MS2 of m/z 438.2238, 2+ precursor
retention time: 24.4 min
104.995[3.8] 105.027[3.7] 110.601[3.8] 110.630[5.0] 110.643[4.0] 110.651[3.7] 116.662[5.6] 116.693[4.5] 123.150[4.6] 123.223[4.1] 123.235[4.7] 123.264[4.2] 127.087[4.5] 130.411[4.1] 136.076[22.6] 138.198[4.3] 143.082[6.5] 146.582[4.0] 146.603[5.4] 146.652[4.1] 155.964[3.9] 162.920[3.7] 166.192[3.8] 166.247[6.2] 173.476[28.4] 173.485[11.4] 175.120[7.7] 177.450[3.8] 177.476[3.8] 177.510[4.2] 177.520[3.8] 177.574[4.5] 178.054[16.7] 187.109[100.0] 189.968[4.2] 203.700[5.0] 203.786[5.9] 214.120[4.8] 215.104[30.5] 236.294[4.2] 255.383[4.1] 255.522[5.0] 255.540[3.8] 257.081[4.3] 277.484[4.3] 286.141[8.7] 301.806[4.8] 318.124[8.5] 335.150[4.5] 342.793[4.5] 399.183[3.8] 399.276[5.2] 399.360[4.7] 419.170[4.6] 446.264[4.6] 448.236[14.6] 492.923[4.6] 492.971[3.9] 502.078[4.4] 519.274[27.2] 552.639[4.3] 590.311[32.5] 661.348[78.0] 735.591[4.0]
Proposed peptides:
#1 DVAAAIC[+57.0215]R: very strong
Modifications: carbamidomethylation on C7 | Chemical formula: C35H62N12O12S | Explained intensity: 53% | Backbone bonds with an ion: 6 of 7 | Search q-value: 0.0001 | Protein match: Transaldolase, putative (DVU_1658, Q72BH8) | Species: Nitratidesulfovibrio vulgaris | Order not fixed by the main ion series: D1-V2
Peak labels: int(AA) at 143.082, y1 at 175.120, a2 at 187.109, int(AAA) at 214.120, b2 at 215.104, b3 at 286.141, y2-NH3 at 318.124, y2 at 335.150, y3 at 448.236, y4 at 519.274, y5 at 590.311, y6 at 661.348

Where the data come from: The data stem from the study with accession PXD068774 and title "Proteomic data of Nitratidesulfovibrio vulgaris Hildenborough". Origin (species): Nitratidesulfovibrio vulgaris str. Hildenborough. Sample details: strain: Hildenborough DSM 644; material: whole cell pellet; treatment: no sulfamethoxazole; dose: 0 µM; medium: hydrogen, acetate, sulfate; time: day 31, late stationary phase; extract: tryptic digest of crude extract. The peptides come from proteins digested with trypsin. Instrument: Orbitrap Fusion (fragmentation by HCD).